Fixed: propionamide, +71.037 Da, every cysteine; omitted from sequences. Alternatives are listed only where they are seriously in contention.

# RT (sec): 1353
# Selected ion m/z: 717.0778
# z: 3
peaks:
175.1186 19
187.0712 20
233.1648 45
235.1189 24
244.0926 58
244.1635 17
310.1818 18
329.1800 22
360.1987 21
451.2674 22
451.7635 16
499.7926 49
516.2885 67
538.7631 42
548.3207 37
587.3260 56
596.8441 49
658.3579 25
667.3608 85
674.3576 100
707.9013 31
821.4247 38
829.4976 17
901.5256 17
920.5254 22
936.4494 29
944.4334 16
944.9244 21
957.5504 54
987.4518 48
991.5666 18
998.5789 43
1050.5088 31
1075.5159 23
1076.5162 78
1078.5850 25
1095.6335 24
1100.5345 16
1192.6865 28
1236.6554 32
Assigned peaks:
mz,ion
175.1186,y1
901.5256,y8
451.2674,y8^2
998.5789,y9
499.7926,y9^2
1095.6335,y10
548.3207,y10^2
1192.6865,y11
596.8441,y11^2
310.1818,b6^2
829.4976,b8
957.5504,b9
Shortlist:
- KPQAPPPLQPPPPPLQPPPR 90%
Molecular formula: C102H161N27O24; Backbone bonds with an ion: 7 of 19; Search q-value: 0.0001; Source protein: Junctional sarcoplasmic reticulum protein 1 (Jsrp1, Q3MI48); Location: 96-115; Observed mass: 2148.212 Da
Another precursor seems to contribute: LTGFHETSNINDFSAGVANR, 3+, precursor 717.34. Ions: y3 360.1987, y5 516.2885, y6 587.3260, y7 674.3576, y8 821.4247, y9 936.4494, b9 987.4518, b10 1100.5345

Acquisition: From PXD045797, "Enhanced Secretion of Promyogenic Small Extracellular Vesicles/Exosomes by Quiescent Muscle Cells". The sample was taken from Mus musculus. Sample details: strain: C2C12A2 myoblast subclone; material: small extracellular vesicles (exosomes) from culture supernatant; extract: ultracentrifugation exosome pellet, SDS-PAGE in-gel trypsin digest. The enzyme used for digestion was trypsin. Measured on Orbitrap Exploris 240 (HCD).